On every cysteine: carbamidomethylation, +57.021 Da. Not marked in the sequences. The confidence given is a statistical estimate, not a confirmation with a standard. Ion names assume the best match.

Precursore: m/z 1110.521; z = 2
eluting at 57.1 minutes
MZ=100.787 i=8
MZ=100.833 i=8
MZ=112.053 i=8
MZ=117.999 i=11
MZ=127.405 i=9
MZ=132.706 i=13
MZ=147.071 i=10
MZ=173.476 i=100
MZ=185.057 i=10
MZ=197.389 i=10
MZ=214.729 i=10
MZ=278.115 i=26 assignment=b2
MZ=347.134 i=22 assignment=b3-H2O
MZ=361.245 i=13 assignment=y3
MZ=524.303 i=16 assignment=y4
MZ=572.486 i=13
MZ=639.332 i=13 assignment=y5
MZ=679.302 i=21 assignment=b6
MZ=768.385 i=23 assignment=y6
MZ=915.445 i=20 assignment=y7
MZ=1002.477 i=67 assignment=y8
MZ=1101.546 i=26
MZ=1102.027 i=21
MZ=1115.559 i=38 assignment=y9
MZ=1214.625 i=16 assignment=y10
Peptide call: YNSLNSPDDVISFEDYITK
Match confidence: 99%
Close rivals: none
Molecular formula: C99H146N22O36 | Theoretical neutral mass: 2219.0270 Da | Matched intensity: 52% | Bond coverage: 10 of 18 | Protein: Hsp90-like protein (hsp90, B6JYK3) | Taxon: Schizosaccharomyces japonicus | Residues whose order the peaks leave open: Y1-N2, S3-S6, P7-D9, I17-K19

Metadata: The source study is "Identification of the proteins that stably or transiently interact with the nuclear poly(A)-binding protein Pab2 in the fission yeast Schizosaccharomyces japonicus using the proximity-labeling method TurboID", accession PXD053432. Biological source: Schizosaccharomyces japonicus. The sample: material: vegetative cells; genotype: Pab2-TurboID fusion; treatment: bait: Pab2-TurboID proximity labeling; extract: streptavidin enrichment of biotinylated proteins. Digested with trypsin. Instrument = Orbitrap Fusion; fragmentation = HCD.